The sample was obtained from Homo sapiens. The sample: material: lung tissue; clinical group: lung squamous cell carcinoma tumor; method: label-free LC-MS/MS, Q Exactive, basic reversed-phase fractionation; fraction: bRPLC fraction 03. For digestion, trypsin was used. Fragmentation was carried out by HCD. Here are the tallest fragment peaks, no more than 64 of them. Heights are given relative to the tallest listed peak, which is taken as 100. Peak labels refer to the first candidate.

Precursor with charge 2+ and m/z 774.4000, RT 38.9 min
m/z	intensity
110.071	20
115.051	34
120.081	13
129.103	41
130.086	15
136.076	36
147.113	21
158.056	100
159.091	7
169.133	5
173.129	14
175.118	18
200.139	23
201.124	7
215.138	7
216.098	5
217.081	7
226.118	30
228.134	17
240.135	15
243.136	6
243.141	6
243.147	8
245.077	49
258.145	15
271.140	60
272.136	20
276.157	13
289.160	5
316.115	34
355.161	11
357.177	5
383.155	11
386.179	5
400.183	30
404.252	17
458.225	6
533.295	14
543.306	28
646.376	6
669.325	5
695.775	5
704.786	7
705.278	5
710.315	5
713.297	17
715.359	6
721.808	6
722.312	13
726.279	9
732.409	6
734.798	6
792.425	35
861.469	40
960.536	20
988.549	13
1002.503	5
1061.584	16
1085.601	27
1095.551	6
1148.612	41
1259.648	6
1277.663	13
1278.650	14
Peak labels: 129.103 = y1-H2O, 130.086 = y1-NH3, 147.113 = y1, 158.056 = b1, 173.129 = int(TV-CO), 201.124 = int(TV), 215.138 = int(LE-CO), 216.098 = int(SQ), 217.081 = int(ES), 243.136 = int(LE), 243.147 = a2, 258.145 = y2-H2O, 271.140 = b2, 276.157 = y2, 383.155 = b3-NH3, 400.183 = b3, 404.252 = y3, 458.225 = int(SQIE), 533.295 = y4, 646.376 = y5, 669.325 = b6-H2O, 861.469 = y7, 960.536 = y8, 1061.584 = y9, 1148.612 = y10, 1259.648 = y11-H2O, 1277.663 = y11
Call: (+43.01)-NLESTVSQIEKEK
Certainty: high
PTMs: carbamylation on the N-terminus; Molecular formula: C64H110N18O26; Intensity explained: 49%; Neutral mass: 1546.785 Da; Residues whose order the peaks leave open: S7-Q8